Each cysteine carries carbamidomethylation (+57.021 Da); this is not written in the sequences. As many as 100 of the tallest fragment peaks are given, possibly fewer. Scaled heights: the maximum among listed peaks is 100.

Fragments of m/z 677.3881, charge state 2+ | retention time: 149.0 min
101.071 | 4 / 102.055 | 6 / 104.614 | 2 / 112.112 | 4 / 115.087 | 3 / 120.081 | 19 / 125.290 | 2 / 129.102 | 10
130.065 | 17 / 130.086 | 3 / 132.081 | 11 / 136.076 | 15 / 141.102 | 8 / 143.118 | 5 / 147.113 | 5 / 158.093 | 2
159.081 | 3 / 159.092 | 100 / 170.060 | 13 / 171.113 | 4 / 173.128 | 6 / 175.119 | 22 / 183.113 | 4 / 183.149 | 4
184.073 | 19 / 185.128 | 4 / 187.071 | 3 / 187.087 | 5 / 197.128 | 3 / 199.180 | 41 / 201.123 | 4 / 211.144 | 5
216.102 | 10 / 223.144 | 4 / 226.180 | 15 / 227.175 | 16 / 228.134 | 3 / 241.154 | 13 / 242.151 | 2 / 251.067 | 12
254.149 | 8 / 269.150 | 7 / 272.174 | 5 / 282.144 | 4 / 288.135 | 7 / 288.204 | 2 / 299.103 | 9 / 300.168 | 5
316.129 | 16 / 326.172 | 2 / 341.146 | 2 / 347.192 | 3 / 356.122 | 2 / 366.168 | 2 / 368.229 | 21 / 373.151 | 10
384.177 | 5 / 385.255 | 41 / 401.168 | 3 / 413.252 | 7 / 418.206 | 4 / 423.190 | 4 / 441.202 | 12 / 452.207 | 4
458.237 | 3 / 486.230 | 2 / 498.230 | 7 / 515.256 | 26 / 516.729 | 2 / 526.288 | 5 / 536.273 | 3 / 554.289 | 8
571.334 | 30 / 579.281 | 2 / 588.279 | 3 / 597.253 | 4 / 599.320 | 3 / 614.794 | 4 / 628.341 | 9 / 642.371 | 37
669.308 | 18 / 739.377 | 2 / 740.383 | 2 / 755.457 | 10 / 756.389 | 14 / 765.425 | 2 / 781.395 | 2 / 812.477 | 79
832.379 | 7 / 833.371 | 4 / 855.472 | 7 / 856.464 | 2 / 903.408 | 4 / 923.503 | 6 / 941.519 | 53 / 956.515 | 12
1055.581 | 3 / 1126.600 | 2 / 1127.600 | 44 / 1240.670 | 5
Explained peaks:
mz,ion
175.119,y1 +R
288.204,y2 +L
385.255,y3 +P
571.334,y4 +W
642.371,y5 +A
755.457,y6 +L
812.477,y7 +G
941.519,y8 +E
1127.600,y9 +W
227.175,b2 +LL
413.252,b3 +W
599.320,b5 +EG
158.093,y1-NH3
368.229,y3-NH3
923.503,y8-H2O
765.425,b7-H2O
199.180,a2
143.118,internal GL-CO
171.113,internal GL
183.149,internal PL-CO
185.128,internal LA
187.071,internal EG
211.144,internal PL
242.151,internal GLA
272.174,internal LW-CO
288.135,internal WE-CO
300.168,internal LW
316.129,internal WE
373.151,internal WEG
486.230,internal LWEG
102.055,imm E
159.092,imm W
What it could be:
1. LLWEGLAWPLR (high, 99%)
Formula: C67H100N16O14; Bonds covered: 9 of 10; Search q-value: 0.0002; From protein: Photosystem I reaction center subunit III (D9Q98_006041, A0A9D4TWZ9); Species: Chlorella vulgaris; Residues whose order the peaks leave open: none

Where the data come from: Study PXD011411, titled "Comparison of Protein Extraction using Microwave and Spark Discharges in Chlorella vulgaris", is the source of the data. The sample is from Chlorella vulgaris. The sample: material: whole cells; treatment: spark discharge; extract: pellet; time: directly processed. Protein cleavage by trypsin. The instrument was Q Exactive, and the fragmentation method was HCD.